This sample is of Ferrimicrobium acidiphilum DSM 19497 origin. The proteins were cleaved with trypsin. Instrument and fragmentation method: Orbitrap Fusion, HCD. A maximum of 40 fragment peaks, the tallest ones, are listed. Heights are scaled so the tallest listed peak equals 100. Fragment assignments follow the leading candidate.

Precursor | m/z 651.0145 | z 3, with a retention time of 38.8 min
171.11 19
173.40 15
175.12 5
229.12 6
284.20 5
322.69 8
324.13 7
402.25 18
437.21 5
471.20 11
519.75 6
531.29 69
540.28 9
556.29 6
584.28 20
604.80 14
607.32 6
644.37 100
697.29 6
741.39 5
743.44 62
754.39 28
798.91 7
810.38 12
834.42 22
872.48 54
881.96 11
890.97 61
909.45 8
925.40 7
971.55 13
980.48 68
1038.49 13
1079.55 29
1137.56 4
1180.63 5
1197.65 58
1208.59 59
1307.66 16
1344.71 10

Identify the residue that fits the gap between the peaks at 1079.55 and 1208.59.
The two peaks differ by 129.04; this matches glutamate (E), residue mass 129.04.

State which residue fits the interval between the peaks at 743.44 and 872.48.
The gap equals 129.04 and corresponds to glutamate (E), which has a residue mass of 129.04.

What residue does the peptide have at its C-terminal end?
Residue: arginine (R).

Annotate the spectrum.
644.37: y5, 531.29: y4, 980.48: b9, 743.44: y6, 890.97: y15++, 1208.59: b11, 1197.65: y10, 872.48: y7, 1079.55: b10, 754.39: b7, 834.42: y14++, 171.11: b2, 402.25: y3, 1307.66: b12, 604.80: b11++, 971.55: y8, 881.96: y15-H2O++, 471.20: internal ADHF, 1344.71: y11, 540.28: b10++, 322.69: y5++, 324.13: internal ADH, 798.91: y13++, 229.12: internal EV, 607.32: b6, 437.21: internal IADH, 284.20: b3, 175.12: y1, 1180.63: y10-NH3, 741.39: y12++

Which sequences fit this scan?
AVIADHFPEVEVLENLR
Certainty: 0.99

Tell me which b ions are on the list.
b2, b3, b6, b7, b9, b10, b11 and b12.

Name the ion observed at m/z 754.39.
Assignment for m/z 754.39: b7, i.e. the first 7 residues (AVIADHF), charge 1+.

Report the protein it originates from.
Phosphoglycerate kinase (pgk, A0A0D8FUS2), residues 86 to 102.

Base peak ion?
m/z 644.37 is labelled y5, which refers to the last 5 residues (LENLR), charge 1+.